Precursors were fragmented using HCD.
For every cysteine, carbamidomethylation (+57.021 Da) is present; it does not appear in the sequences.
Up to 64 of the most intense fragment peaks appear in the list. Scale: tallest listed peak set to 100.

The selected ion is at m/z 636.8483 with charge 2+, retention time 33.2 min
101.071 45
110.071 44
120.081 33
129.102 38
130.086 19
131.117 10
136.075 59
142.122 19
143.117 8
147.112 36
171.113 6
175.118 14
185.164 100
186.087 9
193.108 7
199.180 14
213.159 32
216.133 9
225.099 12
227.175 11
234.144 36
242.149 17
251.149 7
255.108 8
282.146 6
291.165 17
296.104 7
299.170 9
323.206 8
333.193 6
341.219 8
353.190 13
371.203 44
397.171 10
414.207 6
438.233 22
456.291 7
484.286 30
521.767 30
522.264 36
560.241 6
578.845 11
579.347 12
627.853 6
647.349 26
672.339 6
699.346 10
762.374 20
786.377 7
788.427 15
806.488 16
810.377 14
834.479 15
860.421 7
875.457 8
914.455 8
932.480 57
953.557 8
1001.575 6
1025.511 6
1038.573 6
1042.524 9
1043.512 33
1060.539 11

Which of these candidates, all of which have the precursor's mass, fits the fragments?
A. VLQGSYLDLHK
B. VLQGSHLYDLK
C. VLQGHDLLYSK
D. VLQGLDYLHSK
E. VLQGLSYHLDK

D
Matched b and y ions per candidate: 8 for A, 8 for B, 8 for C, 12 for D and 8 for E.

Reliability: confident
Annotation:
101.071 Imm-Q
110.071 Imm-H
129.102 y1-H2O
130.086 y1-NH3
136.075 Imm-Y
143.117 int. GL-CO
147.112 y1
171.113 int. GL
185.164 a2
186.087 int. QG
213.159 b2
216.133 y2-H2O
225.099 int. HS
234.144 y2
242.149 int. LQ
251.149 int. LH
299.170 int. LQG
323.206 b3-H2O
341.219 b3
353.190 y3-H2O
371.203 y3
438.233 y7²⁺
484.286 y4
521.767 y9-H2O²⁺
522.264 y9-NH3²⁺
647.349 y5
762.374 y6
875.457 y7
932.480 y8
1042.524 y9-H2O
1043.512 y9-NH3
1060.539 y9